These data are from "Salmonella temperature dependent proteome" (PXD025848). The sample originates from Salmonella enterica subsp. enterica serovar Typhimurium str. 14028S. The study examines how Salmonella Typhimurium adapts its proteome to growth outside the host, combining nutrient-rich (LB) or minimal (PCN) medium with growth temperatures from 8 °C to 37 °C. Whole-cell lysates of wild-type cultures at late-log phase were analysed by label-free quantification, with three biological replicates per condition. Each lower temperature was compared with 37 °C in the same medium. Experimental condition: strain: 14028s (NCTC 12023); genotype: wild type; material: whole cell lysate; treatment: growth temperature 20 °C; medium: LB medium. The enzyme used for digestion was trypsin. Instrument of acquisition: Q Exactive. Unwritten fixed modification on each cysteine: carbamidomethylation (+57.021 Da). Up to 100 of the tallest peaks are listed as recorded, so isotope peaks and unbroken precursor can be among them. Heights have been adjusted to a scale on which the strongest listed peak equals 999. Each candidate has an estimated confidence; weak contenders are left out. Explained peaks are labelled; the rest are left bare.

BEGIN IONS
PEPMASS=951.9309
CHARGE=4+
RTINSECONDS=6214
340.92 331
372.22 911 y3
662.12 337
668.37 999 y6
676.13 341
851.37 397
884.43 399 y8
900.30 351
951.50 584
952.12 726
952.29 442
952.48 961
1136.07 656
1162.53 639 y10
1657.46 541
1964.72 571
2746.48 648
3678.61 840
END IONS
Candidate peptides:
1) AETYFVALDDTGHVINSGYQTCAEYDTDPQAPKQ (uncertain)